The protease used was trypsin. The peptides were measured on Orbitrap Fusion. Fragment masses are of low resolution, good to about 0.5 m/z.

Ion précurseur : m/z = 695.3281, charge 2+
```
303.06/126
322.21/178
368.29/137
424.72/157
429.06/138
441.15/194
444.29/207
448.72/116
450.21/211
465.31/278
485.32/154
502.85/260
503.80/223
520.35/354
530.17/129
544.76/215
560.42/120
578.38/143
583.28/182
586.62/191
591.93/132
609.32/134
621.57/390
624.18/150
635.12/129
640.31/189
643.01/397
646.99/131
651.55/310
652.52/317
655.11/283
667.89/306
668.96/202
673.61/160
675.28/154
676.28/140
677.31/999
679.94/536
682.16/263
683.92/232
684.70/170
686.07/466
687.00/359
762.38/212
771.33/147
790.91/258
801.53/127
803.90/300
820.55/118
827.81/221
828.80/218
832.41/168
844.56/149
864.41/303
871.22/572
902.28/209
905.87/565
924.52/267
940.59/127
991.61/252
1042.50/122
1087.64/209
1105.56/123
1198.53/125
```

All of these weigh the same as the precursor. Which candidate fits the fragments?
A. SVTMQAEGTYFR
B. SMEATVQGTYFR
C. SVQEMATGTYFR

(B)

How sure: fairly high
Labelled peaks:
322.21	y2
485.32	y3
520.35	b5
643.01	y5
651.55	y11++
686.07	precursor-H2O++
771.33	y6
1042.50	y9
1198.53	b11-NH3